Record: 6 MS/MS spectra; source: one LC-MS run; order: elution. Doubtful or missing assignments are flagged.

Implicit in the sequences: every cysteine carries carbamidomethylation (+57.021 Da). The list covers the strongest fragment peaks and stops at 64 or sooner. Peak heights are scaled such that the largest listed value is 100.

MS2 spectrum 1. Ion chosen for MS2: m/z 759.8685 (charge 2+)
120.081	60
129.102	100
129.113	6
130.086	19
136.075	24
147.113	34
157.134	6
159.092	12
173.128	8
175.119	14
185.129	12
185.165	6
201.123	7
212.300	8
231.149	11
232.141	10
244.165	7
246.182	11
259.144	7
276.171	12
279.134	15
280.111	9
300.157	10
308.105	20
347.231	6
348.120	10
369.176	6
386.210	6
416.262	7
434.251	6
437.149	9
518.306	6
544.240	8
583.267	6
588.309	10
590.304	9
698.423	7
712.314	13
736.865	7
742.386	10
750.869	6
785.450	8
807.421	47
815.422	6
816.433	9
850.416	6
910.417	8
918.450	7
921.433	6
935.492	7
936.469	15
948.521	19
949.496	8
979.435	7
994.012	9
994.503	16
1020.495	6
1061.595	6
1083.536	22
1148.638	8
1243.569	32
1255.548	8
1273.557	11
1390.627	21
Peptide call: KFCFEPTS(fo)FTVK, 65%; or KFCFEPTSFT(fo)VK, 10%
The fragments leave the site open.
Fragment ions, taking the likeliest candidate:
120.081,imm F
129.102,y1-H2O
130.086,y1-NH3
147.113,y1
173.128,internal-TV-CO
201.123,internal-TV
246.182,y2
259.144,b2-NH3
276.171,b2
280.111,internal-FC-CO
308.105,internal-FC
347.231,y3
437.149,internal-CFE
583.267,b4
712.314,b5
750.869,p-H2O++
807.421,y7
910.417,b7
918.450,y8-H2O
936.469,y8
1083.536,y9
1243.569,y10
1255.548,b10-H2O
1273.557,b10
1390.627,y11

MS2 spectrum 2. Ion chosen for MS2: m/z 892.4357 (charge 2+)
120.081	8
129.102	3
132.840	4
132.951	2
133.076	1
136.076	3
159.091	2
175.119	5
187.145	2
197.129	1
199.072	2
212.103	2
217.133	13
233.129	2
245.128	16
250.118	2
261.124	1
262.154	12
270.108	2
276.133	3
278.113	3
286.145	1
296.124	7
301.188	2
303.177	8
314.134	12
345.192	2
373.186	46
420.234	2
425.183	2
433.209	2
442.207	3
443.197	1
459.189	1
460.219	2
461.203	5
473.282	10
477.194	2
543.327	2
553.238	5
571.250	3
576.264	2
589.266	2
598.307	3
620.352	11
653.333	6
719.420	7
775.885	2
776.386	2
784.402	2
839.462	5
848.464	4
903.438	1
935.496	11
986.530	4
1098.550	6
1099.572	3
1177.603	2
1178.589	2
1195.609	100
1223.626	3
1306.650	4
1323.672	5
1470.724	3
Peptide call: (fo)-STPFQPYSEVFGIQR, 30%; or (fo)-STPFQPYSEVFGLQR, 30%; or S(fo)TPFQPYSEVFGIQR, 25%; or ST(fo)PFQPYSEVFGIQR, 10%
Fragment ions, taking the likeliest candidate:
120.081,imm F
136.076,imm Y
175.119,y1
199.072,b2-H2O
217.133,internal-PF-CO
233.129,internal-PY-CO
245.128,internal-PF
261.124,internal-PY
276.133,internal-FQ
296.124,b3-H2O
303.177,y2
314.134,b3
373.186,internal-PFQ
433.209,a4
443.197,b4-H2O
461.203,b4
473.282,y4
477.194,internal-PYSE
571.250,b5-H2O
576.264,internal-PYSEV
589.266,b5
598.307,y10++
620.352,y5
653.333,y11-H2O++
719.420,y6
775.885,y13-NH3++
776.386,y13-NH3++ 13C
784.402,y13++
848.464,y7
935.496,y8
1098.550,y9
1177.603,y10-H2O
1178.589,y10-NH3
1195.609,y10
1306.650,y11-NH3
1323.672,y11
1470.724,y12

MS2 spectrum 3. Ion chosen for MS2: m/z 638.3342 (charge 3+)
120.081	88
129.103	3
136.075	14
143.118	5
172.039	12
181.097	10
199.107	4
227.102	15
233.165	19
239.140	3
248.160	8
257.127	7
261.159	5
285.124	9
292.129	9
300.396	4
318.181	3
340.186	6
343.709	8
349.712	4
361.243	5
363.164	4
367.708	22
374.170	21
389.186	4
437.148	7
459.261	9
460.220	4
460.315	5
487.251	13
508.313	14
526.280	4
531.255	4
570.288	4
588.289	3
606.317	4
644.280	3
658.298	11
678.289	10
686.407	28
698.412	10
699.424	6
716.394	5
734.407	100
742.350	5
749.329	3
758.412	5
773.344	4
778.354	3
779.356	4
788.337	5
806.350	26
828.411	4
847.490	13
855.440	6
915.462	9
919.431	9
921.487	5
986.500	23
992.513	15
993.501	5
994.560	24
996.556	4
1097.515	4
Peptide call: W(diox)AM(ox)LGAAGIFIPEFLTK, 85%
Formula: C91H137N19O24S
Monoisotopic mass: 1911.9805 Da
Backbone bonds with an ion: 10 of 16
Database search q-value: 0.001
Fragment ions:
120.081,imm F
129.103,y1-H2O
199.107,internal-PE-CO
227.102,internal-PE
233.165,internal-IF-CO
248.160,y2
261.159,internal-IF
318.181,internal-GIF
340.186,internal-IPE
361.243,y3
367.708,y6++
374.170,internal-PEF
389.186,internal-AM(ox)LG
437.148,b3
487.251,internal-FIPE
508.313,y4
678.289,b6
716.394,y6-H2O
734.407,y6
742.350,b8-CH4SO
749.329,b7
778.354,a8
788.337,b8-H2O
806.350,b8
847.490,y7
855.440,b9-CH4SO
919.431,b9
994.560,y8

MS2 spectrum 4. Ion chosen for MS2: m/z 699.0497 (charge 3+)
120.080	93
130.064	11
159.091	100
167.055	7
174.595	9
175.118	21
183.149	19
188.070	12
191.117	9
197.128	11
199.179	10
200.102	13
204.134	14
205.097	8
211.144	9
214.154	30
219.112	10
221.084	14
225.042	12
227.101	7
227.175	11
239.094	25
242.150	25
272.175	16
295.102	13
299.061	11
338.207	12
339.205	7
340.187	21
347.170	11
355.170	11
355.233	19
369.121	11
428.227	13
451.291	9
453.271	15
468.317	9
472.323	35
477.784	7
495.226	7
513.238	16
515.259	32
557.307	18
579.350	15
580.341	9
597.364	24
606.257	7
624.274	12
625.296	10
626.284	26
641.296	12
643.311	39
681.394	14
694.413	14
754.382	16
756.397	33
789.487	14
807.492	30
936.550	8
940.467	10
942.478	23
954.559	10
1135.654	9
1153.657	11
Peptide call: no confident match

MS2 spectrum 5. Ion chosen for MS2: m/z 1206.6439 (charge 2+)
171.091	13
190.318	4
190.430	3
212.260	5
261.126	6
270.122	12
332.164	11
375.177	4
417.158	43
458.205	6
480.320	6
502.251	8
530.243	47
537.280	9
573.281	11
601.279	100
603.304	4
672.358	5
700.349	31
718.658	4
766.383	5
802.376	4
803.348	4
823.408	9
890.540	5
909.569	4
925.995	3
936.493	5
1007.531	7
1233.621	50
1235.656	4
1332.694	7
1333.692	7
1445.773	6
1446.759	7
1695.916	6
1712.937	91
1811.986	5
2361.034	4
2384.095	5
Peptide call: (fo)-WAMLAVPGILVPEALGYGNWVK, 90%
Formula: C116H174N26O28S
Monoisotopic mass: 2411.2712 Da
Backbone bonds with an ion: 11 of 21
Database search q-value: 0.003
Fragment ions:
417.158,b3
480.320,internal-PGILV
502.251,a4
530.243,b4
573.281,a5
601.279,b5
700.349,b6
766.383,y6
823.408,y7
936.493,y8
1007.531,y9
1233.621,y11
1332.694,y12
1333.692,y12 13C
1445.773,y13
1695.916,y16-NH3
1712.937,y16
1811.986,y17

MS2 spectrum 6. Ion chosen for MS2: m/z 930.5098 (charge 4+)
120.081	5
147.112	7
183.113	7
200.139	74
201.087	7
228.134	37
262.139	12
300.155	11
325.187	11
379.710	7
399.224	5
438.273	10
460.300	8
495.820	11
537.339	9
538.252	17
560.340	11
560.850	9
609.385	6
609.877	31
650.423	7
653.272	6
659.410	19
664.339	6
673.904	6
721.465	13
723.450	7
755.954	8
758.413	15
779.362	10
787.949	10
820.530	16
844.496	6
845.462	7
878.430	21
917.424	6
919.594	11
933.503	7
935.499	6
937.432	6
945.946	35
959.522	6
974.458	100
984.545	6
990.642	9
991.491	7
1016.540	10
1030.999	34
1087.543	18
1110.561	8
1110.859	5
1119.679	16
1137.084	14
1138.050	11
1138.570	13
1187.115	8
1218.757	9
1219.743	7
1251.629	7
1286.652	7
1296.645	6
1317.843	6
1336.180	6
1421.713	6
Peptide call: NIPINLVLAVVAEVVLLGGAEYYRITNGLDFEDK as its M+1 isotope, 90%
Formula: C171H273N41O51
Monoisotopic mass: 3717.0029 Da
Backbone bonds with an ion: 16 of 33
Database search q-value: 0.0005
Fragment ions:
120.081,imm F
147.112,y1
200.139,a2
201.087,internal-AE
228.134,b2
262.139,y2
300.155,internal-VAE
325.187,b3
399.224,internal-VVAE
438.273,b4
537.339,internal-PINLV
538.252,y4
650.423,internal-PINLVL
653.272,y5
917.424,y15++
937.432,y8
945.946,y16++
974.458,y17++
1030.999,y18++
1087.543,y19++
1137.084,y20++
1286.652,y23++
1336.180,y24++

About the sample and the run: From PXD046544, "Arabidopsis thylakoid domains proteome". The sample under study is from Arabidopsis thaliana. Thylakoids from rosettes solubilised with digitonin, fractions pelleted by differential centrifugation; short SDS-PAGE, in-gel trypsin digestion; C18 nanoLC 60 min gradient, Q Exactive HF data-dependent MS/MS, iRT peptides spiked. Proteolysis: trypsin. MS/MS fragmentation: HCD.